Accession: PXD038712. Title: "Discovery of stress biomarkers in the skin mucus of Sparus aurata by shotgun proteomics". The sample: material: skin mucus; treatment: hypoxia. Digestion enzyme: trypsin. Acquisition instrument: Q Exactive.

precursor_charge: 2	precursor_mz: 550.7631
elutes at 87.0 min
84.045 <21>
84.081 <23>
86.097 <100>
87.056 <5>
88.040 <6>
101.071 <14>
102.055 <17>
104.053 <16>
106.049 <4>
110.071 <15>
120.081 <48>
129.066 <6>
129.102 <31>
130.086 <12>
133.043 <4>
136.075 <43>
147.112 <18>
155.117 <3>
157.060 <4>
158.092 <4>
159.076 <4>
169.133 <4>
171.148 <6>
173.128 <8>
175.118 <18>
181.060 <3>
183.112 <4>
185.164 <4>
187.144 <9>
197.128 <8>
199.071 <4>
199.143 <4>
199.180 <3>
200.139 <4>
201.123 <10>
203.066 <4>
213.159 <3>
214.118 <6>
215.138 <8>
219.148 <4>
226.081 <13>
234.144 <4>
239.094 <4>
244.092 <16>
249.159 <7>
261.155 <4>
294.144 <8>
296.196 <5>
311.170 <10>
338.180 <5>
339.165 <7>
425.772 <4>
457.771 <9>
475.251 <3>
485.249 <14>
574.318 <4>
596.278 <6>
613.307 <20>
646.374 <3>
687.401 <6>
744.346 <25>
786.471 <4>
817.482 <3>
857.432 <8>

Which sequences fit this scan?
ENIMQFYR (0.99)

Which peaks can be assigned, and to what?
Imm-E-H2O (84.045) | Imm-L/I (86.097) | Imm-N (87.056) | Imm-Q (101.071) | a1+ (102.055) | Imm-M (104.053) | Imm-F (120.081) | Imm-Y (136.075) | y1-NH3+ (158.092) | y1+ (175.118) | b2-H2O+ (226.081) | b2+ (244.092) | y2+ (338.180) | b3-H2O+ (339.165) | y3+ (485.249) | y4-NH3+ (596.278) | y4+ (613.307) | y5+ (744.346) | y6+ (857.432)